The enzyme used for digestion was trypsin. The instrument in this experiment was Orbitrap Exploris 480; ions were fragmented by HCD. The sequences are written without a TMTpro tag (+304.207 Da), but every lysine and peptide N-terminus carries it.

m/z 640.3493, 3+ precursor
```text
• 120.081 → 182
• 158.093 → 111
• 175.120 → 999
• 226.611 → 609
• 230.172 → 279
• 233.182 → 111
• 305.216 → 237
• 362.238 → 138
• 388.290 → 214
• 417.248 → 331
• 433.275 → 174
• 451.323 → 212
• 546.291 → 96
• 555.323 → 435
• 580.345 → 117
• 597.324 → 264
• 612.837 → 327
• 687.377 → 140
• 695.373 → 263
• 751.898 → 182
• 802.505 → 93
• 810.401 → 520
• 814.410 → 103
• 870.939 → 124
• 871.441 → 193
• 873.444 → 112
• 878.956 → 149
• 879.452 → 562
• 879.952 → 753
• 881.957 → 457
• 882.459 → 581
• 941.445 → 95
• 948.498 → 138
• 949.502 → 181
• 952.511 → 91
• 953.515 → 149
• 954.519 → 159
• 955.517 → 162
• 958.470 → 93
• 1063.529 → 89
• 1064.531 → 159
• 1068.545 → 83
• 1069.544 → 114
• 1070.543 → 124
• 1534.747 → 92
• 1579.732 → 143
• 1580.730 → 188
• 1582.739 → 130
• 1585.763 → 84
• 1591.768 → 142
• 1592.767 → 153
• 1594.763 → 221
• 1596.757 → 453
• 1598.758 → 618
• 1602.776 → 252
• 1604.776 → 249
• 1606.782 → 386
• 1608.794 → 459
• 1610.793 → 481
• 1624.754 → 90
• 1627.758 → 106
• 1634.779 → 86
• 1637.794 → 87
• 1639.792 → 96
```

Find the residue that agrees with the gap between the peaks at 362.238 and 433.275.
The difference is 71.037, which corresponds to alanine (A), residue mass 71.037.

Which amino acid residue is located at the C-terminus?
R (arginine).

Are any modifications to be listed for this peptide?
No, nothing to report.

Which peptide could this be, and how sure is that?
GAFDDMKELER (confidence 0.99)

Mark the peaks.
120.081 [F immonium], 158.093 [y(1)-NH3], 175.120 [y(1)], 305.216 [cleaved tag], 362.238 [b(1)], 417.248 [y(3)], 433.275 [b(2)], 546.291 [y(4)], 555.323 [y(6)^2], 580.345 [b(3)], 612.837 [y(7)^2], 687.377 [b(7)^2], 695.373 [b(4)], 751.898 [b(8)^2], 810.401 [b(5)], 941.445 [b(6)]

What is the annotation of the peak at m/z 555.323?
m/z 555.323, ion y(6)^2, the last 6 residues (MKELER), charge 2+.